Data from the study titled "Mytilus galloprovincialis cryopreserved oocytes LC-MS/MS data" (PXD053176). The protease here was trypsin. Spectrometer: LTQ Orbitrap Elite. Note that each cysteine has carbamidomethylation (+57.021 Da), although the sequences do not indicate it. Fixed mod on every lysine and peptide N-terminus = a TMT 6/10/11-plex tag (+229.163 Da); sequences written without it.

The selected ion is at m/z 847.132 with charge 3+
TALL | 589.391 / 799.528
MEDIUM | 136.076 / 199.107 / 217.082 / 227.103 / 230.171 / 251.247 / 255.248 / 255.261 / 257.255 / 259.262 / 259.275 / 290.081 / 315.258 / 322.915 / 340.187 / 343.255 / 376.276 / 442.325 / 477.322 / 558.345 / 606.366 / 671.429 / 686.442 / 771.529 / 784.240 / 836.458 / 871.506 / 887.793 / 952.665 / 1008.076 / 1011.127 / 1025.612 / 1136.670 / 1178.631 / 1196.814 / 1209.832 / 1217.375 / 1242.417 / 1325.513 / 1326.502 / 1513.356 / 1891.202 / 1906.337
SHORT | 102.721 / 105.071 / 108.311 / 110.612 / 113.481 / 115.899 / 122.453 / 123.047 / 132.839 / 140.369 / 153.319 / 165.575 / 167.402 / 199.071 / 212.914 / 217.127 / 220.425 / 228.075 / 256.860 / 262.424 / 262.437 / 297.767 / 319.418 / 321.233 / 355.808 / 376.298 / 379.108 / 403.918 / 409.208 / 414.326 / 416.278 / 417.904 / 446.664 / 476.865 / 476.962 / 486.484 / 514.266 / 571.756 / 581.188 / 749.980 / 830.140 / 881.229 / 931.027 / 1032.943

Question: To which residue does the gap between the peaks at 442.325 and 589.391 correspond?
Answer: A difference of 147.066 is observed; it matches phenylalanine (F), residue mass 147.068.

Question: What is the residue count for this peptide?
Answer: Peptide length = 17 residues.

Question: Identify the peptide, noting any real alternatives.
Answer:
- IVFPIPEICEYLTEETK | 0.99

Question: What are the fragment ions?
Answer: 376.276 = y1, 477.322 = y2, 606.366 = y3, 836.458 = y5, 343.255 = b1, 442.325 = b2, 589.391 = b3, 686.442 = b4, 799.528 = b5, 315.258 = a1, 414.326 = a2, 771.529 = a5, 340.187 = int. IPE, 136.076 = immonium Y, 230.171 = cleaved tag

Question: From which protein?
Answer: Kalirin (MGAL_10B021870, A0A8B6HHY4), residues 454 to 470.

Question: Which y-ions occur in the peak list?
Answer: y1, y2, y3 and y5.